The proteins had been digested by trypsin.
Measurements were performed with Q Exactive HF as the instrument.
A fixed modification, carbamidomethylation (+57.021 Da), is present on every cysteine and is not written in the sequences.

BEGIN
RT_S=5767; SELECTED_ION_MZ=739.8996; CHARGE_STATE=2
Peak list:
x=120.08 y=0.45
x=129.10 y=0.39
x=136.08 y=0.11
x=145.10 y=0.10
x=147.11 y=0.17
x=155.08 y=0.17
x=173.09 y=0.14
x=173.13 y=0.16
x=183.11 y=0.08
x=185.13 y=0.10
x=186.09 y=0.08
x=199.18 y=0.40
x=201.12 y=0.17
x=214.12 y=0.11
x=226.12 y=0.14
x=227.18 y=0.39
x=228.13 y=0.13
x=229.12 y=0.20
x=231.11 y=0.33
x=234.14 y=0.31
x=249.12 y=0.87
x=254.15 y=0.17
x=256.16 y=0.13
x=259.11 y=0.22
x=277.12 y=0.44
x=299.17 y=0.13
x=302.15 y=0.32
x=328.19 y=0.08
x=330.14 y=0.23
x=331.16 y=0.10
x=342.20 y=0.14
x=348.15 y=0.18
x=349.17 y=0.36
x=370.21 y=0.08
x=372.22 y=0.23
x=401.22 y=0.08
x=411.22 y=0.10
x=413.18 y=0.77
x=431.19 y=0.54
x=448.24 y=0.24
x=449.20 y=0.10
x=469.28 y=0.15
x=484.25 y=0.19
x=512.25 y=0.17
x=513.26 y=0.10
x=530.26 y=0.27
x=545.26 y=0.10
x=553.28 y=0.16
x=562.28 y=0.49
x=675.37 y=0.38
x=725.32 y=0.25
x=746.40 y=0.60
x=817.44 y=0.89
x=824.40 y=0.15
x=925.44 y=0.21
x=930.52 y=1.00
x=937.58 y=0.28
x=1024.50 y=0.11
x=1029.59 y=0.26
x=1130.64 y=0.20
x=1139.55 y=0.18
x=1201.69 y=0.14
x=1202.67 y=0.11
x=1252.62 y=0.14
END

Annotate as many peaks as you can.
147.11	y1 +K
553.28	y5
725.32	y7 +GD
824.40	y8 +V
925.44	y9 +T
1024.50	y10 +V
1139.55	y11 +D
1252.62	y12 +L
227.18	b2 +IL
129.10	y1-H2O
199.18	a2
120.08	F immonium

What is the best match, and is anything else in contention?
ILLDVTVGDGAFMK (prob. 99%)
Another precursor seems to contribute: EFATVLAALNVDSK/2 at m/z 739.40, with y2 234.14, b2 277.12, b3 348.15, y3 349.17, y4 448.24, b4 449.20, y5 562.28, y6 675.37, y7 746.40, y8 817.44, y9 930.52, y10 1029.59, y11 1130.64